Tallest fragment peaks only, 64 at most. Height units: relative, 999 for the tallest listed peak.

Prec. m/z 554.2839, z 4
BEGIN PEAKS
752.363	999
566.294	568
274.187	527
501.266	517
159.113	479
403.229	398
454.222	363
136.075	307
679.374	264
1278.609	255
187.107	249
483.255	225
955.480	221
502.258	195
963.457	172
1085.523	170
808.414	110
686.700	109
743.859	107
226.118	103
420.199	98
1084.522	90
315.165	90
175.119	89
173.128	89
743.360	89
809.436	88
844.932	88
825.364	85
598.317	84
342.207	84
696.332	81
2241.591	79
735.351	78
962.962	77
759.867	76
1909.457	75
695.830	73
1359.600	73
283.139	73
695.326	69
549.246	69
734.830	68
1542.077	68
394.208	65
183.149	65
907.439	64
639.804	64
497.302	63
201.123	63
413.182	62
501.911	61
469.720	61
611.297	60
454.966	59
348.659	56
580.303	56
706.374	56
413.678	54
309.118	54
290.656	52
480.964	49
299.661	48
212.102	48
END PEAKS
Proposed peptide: SVLSGGPLPQGHEFELYEVR (confidence 99%)
Molecular formula: C100H152N26O31
Calculated mass: 2213.1117 Da
Explained intensity: 71%
Backbone bonds with an ion: 14 of 19
Species: Homo sapiens
Identified fragments:
y1 +R: 175.12
y2 +V: 274.19
y3 +E: 403.23
y4 +Y: 566.29
y5 +L: 679.37
y6 +E: 808.41
y7 +F: 955.48
y8 +E: 1084.52
y9++ +H: 611.30
y10 +G: 1278.61
y10++: 639.80
y12++ +PQ: 752.36
y12+++: 501.91
b2 +SV: 187.11
b6: 501.27
b7 +P: 598.32
y11-NH3++: 695.33
y12-H2O++: 743.36
b6-H2O: 483.26
b7-H2O: 580.30
b15-NH3++: 759.87
a2: 159.11
int(LS-CO): 173.13
int(LS): 201.12
int(GGP): 212.10
int(PQ): 226.12
int(PQG): 283.14
int(LSGG): 315.17
int(PQGH): 420.20
Imm-Y: 136.08
y11-NH3++ iso1: 695.83
y11-NH3++ iso2: 696.33
y12-H2O++ iso1: 743.86

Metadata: Species sampled: Homo sapiens. The protein sample was treated with trypsin for digestion. Fragmentation technique: HCD.